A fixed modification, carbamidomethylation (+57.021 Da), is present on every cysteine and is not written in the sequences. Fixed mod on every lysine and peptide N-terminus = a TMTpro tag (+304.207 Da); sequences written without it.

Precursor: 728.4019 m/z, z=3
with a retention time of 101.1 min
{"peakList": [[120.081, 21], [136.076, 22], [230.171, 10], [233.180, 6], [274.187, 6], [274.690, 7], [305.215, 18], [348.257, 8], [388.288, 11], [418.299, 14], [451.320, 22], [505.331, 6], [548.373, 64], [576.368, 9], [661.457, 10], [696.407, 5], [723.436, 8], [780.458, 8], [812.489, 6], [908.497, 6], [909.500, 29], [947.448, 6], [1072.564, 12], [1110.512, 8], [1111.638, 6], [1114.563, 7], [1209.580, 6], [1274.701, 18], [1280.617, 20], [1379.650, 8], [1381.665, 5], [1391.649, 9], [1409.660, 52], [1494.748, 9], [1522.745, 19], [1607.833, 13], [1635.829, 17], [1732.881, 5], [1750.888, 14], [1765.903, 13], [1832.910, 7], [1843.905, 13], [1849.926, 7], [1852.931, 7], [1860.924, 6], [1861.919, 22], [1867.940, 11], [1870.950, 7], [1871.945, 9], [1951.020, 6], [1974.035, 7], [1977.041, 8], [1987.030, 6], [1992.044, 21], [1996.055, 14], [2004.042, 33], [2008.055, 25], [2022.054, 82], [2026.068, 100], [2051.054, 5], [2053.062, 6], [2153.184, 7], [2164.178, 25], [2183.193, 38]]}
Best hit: unassigned
Observed mass: 2182.184 Da

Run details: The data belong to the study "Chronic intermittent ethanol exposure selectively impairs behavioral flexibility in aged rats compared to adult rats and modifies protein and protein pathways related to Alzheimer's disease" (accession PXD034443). Taxon: Rattus norvegicus. Sample conditions: material: hippocampus; time: aged (70 weeks old at start); tmt mix: ethanol gavage and water gavage rats; fraction: 13. Digestion was done with trypsin. Spectrometer: Q Exactive HF.